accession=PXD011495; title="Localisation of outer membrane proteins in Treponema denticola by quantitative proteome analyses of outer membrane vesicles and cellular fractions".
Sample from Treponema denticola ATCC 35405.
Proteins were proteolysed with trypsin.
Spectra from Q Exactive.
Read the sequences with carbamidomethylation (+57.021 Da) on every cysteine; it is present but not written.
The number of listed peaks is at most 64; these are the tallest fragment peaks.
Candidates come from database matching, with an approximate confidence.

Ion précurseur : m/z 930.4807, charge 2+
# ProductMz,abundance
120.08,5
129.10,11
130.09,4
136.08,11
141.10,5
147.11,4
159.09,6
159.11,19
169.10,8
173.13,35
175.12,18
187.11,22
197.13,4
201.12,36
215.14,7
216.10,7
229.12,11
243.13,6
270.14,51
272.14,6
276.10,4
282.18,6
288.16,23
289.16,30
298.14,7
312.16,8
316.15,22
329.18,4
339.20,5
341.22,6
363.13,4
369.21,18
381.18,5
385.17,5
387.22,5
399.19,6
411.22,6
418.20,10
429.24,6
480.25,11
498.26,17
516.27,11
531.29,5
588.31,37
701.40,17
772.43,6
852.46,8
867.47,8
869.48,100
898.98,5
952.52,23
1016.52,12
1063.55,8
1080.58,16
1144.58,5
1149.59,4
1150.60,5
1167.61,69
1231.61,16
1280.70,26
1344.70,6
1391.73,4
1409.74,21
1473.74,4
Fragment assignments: 175.12 is y1 | 289.16 is y2 | 418.20 is y3 | 531.29 is y4 | 588.31 is y5 | 701.40 is y6 | 772.43 is y7 | 869.48 is y8 | 1016.52 is y9 | 1144.58 is y10 | 1231.61 is y11 | 1344.70 is y12 | 1473.74 is y13 | 201.12 is b2 | 288.16 is b3 | 387.22 is b4 | 516.27 is b5 | 272.14 is y2-NH3 | 852.46 is y8-NH3 | 952.52 is y9-CH4SO | 1080.58 is y10-CH4SO | 1167.61 is y11-CH4SO | 1280.70 is y12-CH4SO | 1409.74 is y13-CH4SO | 270.14 is b3-H2O | 369.21 is b4-H2O | 498.26 is b5-H2O | 173.13 is a2 | 141.10 is int. PA-CO | 159.11 is int. SV-CO | 169.10 is int. PA | 187.11 is int. SV | 215.14 is int. EI-CO | 216.10 is int. SQ | 229.12 is int. VE | 243.13 is int. EI | 276.10 is int. QM(ox) | 282.18 is int. PAL | 298.14 is int. SVE-H2O | 316.15 is int. SVE | 329.18 is int. ISQ | 339.20 is int. PALG | 363.13 is int. SQM(ox)
Ranking:
1. SLSVEISQM(ox)PALGLENR [very high]
Modifications: oxidation on M9 | Calculated mass: 1858.9459 Da | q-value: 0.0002 | Protein's organism: Treponema denticola | Measured neutral mass: 1858.947 Da | Order taken from the database: S1-L2